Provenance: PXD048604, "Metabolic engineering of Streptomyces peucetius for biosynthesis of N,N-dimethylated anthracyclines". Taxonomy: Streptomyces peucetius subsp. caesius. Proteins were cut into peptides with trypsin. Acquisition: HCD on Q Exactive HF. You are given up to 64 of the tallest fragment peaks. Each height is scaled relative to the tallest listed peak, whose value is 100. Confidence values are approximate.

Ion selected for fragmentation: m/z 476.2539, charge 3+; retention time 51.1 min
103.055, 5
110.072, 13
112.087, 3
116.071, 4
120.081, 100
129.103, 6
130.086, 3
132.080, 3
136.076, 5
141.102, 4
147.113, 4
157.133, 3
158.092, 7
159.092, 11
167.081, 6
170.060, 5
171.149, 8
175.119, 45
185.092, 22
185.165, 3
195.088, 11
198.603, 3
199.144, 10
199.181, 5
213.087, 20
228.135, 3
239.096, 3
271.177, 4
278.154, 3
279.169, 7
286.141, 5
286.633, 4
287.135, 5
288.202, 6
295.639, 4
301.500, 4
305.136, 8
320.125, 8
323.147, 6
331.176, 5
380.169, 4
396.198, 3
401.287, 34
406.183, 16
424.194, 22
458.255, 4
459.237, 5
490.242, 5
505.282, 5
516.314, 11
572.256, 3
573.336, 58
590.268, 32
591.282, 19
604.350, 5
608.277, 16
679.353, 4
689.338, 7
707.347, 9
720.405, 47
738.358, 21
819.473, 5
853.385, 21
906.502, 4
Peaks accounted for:
175.12 y1+ +R
288.20 y2+ +L
401.29 y3+ +L
516.31 y4+ +D
573.34 y5+ +G
720.41 y6+ +F
819.47 y7+ +V
906.50 y8+ +S
195.09 b2+ +HG
323.15 b3+ +Q
424.19 b4+ +T
608.28 b6+ +PS
707.35 b7+ +V
158.09 y1-NH3+
271.18 y2-NH3+
305.14 b3-H2O+
406.18 b4-H2O+
590.27 b6-H2O+
295.64 b6-H2O++
689.34 b7-H2O+
396.20 a4+
679.35 a7+
167.08 PS-H2O internal
185.09 PS internal
286.14 TPS internal
287.14 GQT internal
320.13 FGD internal
110.07 imm H
112.09 imm R-NH3
120.08 imm F
Possible identities:
  HGQTPSVFGDLLR, probability 0.99
Formula: C63H99N19O19
Calculated monoisotopic mass: 1425.7365 Da
Mass error: +2.4 ppm
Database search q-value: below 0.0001
Precursor neutral mass: 1425.740 Da